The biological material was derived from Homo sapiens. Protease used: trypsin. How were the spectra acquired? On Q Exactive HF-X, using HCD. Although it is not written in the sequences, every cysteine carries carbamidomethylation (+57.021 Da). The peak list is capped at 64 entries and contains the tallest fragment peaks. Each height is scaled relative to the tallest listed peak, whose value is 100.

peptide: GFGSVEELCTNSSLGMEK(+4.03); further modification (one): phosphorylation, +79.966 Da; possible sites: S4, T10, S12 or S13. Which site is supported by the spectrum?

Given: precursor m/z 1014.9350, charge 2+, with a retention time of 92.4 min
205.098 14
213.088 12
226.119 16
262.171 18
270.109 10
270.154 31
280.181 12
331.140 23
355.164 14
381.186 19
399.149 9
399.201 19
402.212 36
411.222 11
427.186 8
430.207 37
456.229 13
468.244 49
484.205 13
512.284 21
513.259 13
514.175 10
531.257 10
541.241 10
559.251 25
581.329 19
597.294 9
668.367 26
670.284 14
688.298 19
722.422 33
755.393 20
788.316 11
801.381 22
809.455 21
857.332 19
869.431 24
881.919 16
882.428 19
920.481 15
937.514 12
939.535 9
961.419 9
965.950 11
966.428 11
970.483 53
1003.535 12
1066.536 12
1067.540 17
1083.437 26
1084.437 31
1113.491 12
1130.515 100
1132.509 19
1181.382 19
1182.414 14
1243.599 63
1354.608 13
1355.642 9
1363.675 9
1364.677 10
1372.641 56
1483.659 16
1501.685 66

Take y10 at 1130.515, y11 at 1243.599 and y13 at 1501.685: this evidence fits S4 and not T10. The fragment evidence, y10 at 1130.515, y11 at 1243.599 and y13 at 1501.685, agrees with S4 but not with S12. Fits S4, not S13: y10 at 1130.515, y11 at 1243.599 and y13 at 1501.685. The location is S4: GFGS(+79.97)VEELCTNSSLGMEK(+4.03).

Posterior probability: 0.99
Annotated peaks: 1130.515 (y10) | 1501.685 (y13) | 1243.599 (y11) | 1372.641 (y12) | 970.483 (y9) | 468.244 (y4) | 430.207 (b5-H3PO4) | 668.367 (y6) | 559.251 (b6-H3PO4) | 869.431 (y8) | 331.140 (b4-H3PO4) | 801.381 (b8-H3PO4) | 755.393 (y7) | 581.329 (y5) | 688.298 (b7-H3PO4) | 262.171 (y2-H2O) | 205.098 (b2) | 280.181 (y2) | 1113.491 (y10-NH3) | 965.950 (p-H3PO4²⁺) | 411.222 (y3) | 961.419 (b9-H3PO4)